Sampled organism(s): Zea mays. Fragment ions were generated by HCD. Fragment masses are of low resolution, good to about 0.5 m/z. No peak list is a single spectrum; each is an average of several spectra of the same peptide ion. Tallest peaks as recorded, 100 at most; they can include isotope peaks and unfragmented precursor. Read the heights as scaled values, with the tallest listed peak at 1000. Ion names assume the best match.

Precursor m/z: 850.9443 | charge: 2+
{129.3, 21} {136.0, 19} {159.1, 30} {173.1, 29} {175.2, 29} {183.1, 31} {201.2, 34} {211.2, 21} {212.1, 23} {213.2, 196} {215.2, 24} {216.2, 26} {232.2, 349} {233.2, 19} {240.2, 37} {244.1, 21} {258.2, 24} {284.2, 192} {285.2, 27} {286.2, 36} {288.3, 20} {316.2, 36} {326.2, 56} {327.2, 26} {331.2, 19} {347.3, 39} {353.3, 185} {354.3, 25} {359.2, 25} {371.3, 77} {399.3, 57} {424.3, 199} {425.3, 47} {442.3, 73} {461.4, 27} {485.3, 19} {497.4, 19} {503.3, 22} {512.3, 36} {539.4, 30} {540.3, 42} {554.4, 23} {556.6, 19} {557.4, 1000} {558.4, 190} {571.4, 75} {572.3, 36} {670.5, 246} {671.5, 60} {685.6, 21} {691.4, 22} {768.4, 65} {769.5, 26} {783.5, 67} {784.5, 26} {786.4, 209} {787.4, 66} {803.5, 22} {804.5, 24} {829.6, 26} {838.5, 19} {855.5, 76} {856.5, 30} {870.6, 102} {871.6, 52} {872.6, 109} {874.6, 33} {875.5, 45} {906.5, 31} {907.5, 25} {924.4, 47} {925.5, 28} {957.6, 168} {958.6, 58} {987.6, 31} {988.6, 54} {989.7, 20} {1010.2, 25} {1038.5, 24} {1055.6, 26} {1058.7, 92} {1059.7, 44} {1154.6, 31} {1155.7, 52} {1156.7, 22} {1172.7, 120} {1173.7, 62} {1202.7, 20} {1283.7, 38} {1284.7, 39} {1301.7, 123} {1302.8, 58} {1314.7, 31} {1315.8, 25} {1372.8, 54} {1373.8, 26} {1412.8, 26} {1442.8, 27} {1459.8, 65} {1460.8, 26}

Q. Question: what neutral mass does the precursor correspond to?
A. The m/z less the proton mass (1.00728), all multiplied by 2, is 1699.874 Da.

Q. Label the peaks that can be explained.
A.
175.2 → y1
232.2 → y2
347.3 → y3
557.4 → y5
670.5 → y6
783.5 → y7
870.6 → y8
957.6 → y9
1058.7 → y10
1172.7 → y11
1301.7 → y12
1372.8 → y13
1459.8 → y14
215.2 → y2-NH3
442.3 → y4-H2O
539.4 → y5-H2O
540.3 → y5-NH3
1154.6 → y11-H2O
1155.7 → y11-NH3
1283.7 → y12-H2O
1284.7 → y12-NH3
1442.8 → y14-NH3
558.4 → y5 isotope
671.5 → y6 isotope
784.5 → y7 isotope
871.6 → y8 isotope
958.6 → y9 isotope
1059.7 → y10 isotope
1156.7 → y11-NH3 isotope
1173.7 → y11 isotope
1302.8 → y12 isotope
1373.8 → y13 isotope
1460.8 → y14 isotope

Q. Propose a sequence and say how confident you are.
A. AVASAENTSSLLPLDGR (confident)

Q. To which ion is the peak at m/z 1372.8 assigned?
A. That peak, m/z 1372.8, is y13: the last 13 residues (AENTSSLLPLDGR), charge 1+.